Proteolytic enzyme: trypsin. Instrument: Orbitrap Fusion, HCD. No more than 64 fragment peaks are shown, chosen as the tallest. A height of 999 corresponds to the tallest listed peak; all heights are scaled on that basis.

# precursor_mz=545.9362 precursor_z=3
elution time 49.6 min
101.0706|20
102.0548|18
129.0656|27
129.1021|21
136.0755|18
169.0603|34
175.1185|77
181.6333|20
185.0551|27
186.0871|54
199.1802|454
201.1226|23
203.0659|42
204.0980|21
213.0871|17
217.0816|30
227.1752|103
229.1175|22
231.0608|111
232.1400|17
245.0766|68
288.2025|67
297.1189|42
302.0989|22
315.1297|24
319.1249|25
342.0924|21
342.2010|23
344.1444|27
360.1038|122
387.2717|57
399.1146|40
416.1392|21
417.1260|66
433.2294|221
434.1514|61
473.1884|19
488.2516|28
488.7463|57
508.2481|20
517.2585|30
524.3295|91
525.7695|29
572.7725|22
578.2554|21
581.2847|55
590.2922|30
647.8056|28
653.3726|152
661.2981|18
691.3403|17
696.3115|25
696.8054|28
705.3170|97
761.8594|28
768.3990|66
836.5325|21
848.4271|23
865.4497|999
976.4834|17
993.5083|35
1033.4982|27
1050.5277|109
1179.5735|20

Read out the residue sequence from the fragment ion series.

The uncharged mass of the precursor at m/z 545.9362 (3+) is 1634.787 Da.

y series from the C-terminal end, starting value H2O + H+ (19.018):
y1 175.1185: +156.1007 = R
y2 288.2025: +113.0840 = L/I
y3 387.2717: +99.0692 = V
y4 524.3295: +137.0578 = H
y5 653.3726: +129.0431 = E
y6 768.3990: +115.0264 = D
y7 865.4497: +97.0507 = P
y8 993.5083: +128.0586 = Q
y9 1050.5277: +57.0194 = G
y10 1179.5735: +129.0458 = E
Subtract the last y ion from the whole peptide (MH+): 456.22 = unidentified residues

Here is the b series, read from the N-terminus and starting from a proton (1.007):
b2 227.1752: +226.1679 = maybe L/I + L/I
b3 342.2010: +115.0258 = D

The complement of y 1179.5735 lies 115.03 from b 342.2010: D

Reading, N- to C-terminus: <gap 226.1679>DDEGQPDEHVLR (unresolved stretches are given as masses). L is written for L/I.

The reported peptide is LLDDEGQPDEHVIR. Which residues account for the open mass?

226.1679 = LL (calculated 226.168)
Total: 1634.790 Da calculated, 1634.787 Da from the precursor.

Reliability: high, 99%
Peak assignments:
y1+ 175.1185
y2+ 288.2025
y3+ 387.2717
y4+ 524.3295
y5+ 653.3726
y6+ 768.3990
y7+ 865.4497
y7++ 433.2294
y8+ 993.5083
y9+ 1050.5277
y9++ 525.7695
y10+ 1179.5735
y10++ 590.2922
y11++ 647.8056
y12++ 705.3170
y13++ 761.8594
b2+ 227.1752
b3+ 342.2010
y7-NH3+ 848.4271
y8-NH3+ 976.4834
y8-H2O++ 488.2516
y8-NH3++ 488.7463
y9-NH3+ 1033.4982
y9-NH3++ 517.2585
y10-H2O++ 581.2847
y12-H2O++ 696.3115
y12-NH3++ 696.8054
a2+ 199.1802
int. GQ 186.0871
int. LD-CO 201.1226
int. DD-CO 203.0659
int. PD 213.0871
int. DE-CO 217.0816
int. LD 229.1175
int. DD 231.0608
int. DE 245.0766
int. EGQ-H2O 297.1189
int. DEG 302.0989
int. EGQ 315.1297
int. DDE-H2O 342.0924
int. LDD 344.1444
int. DDE 360.1038
int. DDEG 417.1260
int. LDDE 473.1884
int. PDEHV 578.2554
int. PDEHVI 691.3403
imm Q 101.0706
imm E 102.0548